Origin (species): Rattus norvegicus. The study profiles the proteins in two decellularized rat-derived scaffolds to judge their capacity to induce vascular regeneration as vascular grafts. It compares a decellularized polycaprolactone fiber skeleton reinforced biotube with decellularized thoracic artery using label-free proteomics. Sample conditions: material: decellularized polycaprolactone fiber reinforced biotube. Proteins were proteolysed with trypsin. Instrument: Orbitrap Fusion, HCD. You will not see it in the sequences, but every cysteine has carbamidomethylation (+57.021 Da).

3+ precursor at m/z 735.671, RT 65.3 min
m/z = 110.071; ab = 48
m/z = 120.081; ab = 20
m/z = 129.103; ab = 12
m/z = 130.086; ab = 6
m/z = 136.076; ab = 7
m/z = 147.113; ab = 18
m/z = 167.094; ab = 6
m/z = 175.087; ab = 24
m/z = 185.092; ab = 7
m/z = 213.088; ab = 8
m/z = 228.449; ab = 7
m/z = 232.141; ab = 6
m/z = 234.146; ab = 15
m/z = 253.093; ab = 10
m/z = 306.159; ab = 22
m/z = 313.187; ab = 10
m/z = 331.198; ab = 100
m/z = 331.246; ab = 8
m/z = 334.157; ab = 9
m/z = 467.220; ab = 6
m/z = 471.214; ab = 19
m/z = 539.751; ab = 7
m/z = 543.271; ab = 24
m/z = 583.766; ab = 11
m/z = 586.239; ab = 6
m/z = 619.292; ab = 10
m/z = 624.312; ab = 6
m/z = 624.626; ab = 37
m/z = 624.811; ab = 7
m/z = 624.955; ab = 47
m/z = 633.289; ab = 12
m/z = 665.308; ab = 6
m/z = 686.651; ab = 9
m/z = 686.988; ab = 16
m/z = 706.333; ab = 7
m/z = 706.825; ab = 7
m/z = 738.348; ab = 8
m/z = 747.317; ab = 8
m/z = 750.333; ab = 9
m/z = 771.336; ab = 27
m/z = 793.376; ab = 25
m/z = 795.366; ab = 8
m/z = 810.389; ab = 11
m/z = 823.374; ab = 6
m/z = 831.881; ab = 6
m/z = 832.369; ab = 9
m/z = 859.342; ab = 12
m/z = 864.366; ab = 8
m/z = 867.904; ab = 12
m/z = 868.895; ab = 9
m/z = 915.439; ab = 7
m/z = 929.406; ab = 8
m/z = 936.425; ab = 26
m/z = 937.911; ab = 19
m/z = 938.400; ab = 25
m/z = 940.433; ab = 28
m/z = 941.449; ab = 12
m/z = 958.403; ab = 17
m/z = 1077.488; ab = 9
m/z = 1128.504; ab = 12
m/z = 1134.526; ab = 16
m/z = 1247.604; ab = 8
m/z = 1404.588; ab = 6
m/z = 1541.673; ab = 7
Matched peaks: 110.071 is H immonium, 120.081 is F immonium, 129.103 is y1-H2O, 130.086 is y1-NH3, 136.076 is Y immonium, 147.113 is y1, 185.092 is internal PS, 213.088 is internal PD, 234.146 is y2, 253.093 is internal HD, 306.159 is a2, 313.187 is y3-H2O, 331.198 is y3, 334.157 is b2, 471.214 is b3, 543.271 is y5, 586.239 is b4, 624.312 is y11++, 624.626 is y17+++, 624.811 is y11++ M+1, 624.955 is y17+++ M+1, 633.289 is b11++, 686.651 is y18+++, 686.988 is y18+++ M+1, 706.333 is y6, 706.825 is b12++, 750.333 is b13++, 793.376 is y7, 810.389 is y15++, 831.881 is b14++, 859.342 is b7, 867.904 is y16++, 936.425 is y17++, 937.911 is b16++, 940.433 is y8, 958.403 is b8, 1077.488 is y9, 1128.504 is b10, 1134.526 is y10, 1247.604 is y11
Possible identities:
1. FWHDSDAVLGHFSYPDPSK, probability 99%
Modifications: none; Elemental formula: C103H137N25O30; Theoretical neutral mass: 2203.9963 Da; Intensity explained: 75%; Bonds covered: 15 of 18; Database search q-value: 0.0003; From protein: NADH dehydrogenase [ubiquinone] 1 beta subcomplex subunit 2, mitochondrial (Ndufb2, A6IEV7); Protein's organism: Rattus norvegicus; Precursor neutral mass: 2203.991 Da